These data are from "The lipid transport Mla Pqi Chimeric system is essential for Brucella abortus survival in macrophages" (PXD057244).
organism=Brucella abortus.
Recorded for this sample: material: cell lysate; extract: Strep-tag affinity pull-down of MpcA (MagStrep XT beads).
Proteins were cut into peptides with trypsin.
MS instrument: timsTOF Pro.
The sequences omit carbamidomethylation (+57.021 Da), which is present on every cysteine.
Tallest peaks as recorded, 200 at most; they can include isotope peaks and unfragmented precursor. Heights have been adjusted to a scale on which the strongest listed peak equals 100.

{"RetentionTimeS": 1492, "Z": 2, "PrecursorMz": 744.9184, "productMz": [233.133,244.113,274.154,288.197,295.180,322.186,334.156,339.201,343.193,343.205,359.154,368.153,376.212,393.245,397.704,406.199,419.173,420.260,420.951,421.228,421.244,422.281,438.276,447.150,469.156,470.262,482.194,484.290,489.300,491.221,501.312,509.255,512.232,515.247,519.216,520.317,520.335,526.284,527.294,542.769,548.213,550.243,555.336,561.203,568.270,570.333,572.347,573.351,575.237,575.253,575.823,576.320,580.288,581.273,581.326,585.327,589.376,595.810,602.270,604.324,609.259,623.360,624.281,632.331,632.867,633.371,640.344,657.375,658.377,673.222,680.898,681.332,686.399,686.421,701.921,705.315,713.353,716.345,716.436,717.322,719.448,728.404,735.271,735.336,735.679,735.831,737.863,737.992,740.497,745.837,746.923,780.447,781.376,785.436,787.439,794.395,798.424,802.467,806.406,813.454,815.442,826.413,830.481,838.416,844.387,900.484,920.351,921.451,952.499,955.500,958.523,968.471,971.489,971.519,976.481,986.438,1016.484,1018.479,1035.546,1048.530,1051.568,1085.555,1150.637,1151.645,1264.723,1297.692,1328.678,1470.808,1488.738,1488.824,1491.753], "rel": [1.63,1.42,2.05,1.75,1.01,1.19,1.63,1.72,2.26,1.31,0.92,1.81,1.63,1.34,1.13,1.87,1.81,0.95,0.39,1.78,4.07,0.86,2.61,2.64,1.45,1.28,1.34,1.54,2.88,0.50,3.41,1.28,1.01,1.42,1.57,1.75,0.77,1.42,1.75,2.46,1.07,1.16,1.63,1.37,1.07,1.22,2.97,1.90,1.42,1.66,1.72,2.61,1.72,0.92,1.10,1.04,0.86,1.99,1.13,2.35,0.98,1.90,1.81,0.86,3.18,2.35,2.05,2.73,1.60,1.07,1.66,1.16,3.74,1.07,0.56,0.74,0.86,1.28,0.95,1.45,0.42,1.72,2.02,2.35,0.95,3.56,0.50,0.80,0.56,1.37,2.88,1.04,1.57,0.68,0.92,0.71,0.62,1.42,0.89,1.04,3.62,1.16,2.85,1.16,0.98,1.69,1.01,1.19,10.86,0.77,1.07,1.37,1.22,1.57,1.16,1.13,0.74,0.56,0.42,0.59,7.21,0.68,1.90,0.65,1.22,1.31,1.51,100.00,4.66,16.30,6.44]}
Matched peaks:
952.499 → y8
1051.568 → y9
421.244 → b4-NH3
686.399 → y6
815.442 → y7
501.312 → y4
572.347 → y5
657.375 → b6-NH3
438.276 → b4
573.351 → y5 isotope
623.360 → y11-H2O^2+
1150.637 → y10
520.317 → b5-NH3
339.201 → b3
575.823 → y10^2+
680.898 → y12^2+
555.336 → y5-NH3
658.377 → b6-NH3 isotope
484.290 → y4-NH3
526.284 → y9^2+
1297.692 → b12-NH3
971.489 → b9-NH3
420.260 → b4-H2O
785.436 → b7-H2O
1085.555 → b10-NH3
1151.645 → y10 isotope
798.424 → y7-NH3
Putative IDs:
1. QPLVVHENANVLR [99%]
Modifications: none; Molecular formula: C65H109N21O19; Monoisotopic mass: 1487.8209 Da; Share of listed intensity explained: 20%; Protein's organism: Brucella abortus; Measured neutral mass: 1487.822 Da; Residues the ladder does not order: P2-L3, N10-R13